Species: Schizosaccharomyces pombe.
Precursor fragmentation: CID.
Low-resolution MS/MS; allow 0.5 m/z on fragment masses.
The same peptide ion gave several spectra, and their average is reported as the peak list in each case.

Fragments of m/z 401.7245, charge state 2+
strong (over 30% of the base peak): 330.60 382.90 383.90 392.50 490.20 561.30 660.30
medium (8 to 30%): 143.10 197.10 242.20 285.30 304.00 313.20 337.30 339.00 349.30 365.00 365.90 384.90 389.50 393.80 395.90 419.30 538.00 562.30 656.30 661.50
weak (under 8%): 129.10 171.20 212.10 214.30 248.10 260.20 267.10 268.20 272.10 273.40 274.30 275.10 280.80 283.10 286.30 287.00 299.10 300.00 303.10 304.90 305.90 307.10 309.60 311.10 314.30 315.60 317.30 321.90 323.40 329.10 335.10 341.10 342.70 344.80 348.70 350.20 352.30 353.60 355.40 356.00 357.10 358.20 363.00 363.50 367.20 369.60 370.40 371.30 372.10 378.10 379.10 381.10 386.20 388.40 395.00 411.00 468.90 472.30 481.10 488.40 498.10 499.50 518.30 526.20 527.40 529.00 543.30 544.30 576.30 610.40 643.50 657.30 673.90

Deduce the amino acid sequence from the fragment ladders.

The precursor is at m/z 401.7245, its charge is 2+, and its neutral mass is 801.434 Da.

y series | from C-terminus | start H2O + H+ (19.018):
y2 248.10: +229.08 = tentatively D + N, or K/Q + T, order unknown
y4 419.30: +171.20 = tentatively G + N, order unknown
y5 490.20: +70.90 = A
y6 561.30: +71.10 = A
y7 660.30: +99.00 = V
From the final y ion to the full peptide (MH+): 142.14 = a mass that would fit A + A

b series read N-terminus first; origin at a proton (1.007):
b2 143.10: +142.09 = a mass that would fit A + A
b3 242.20: +99.10 = V
b4 313.20: +71.00 = A
b? 656.30: +343.10 = a stretch of undetermined residues
Gap between the last b ion and the whole peptide (MH+, less water): 128.13 = K/Q

Between the cleavages of b 656.30 and y 248.10, by the precursor mass: 100.95 = T

So far the sequence reads [142.09 Da]VAA[171.20 Da]T(K/Q), with masses in place of the unread parts.

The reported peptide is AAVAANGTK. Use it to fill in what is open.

142.09 = AA (calculated 142.074)
171.20 = NG (calculated 171.064)
The peptide's calculated mass is 801.434 Da.

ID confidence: secure
Peak assignments: 143.10 (b2+), 242.20 (b3+), 248.10 (y2+), 313.20 (b4+), 330.60 (y7++), 392.50 (parent-H2O++), 419.30 (y4+), 472.30 (y5-H2O+), 490.20 (y5+), 543.30 (y6-H2O+), 561.30 (y6+), 562.30 (y6+ isotope), 656.30 (b8+), 657.30 (b8+ isotope), 660.30 (y7+)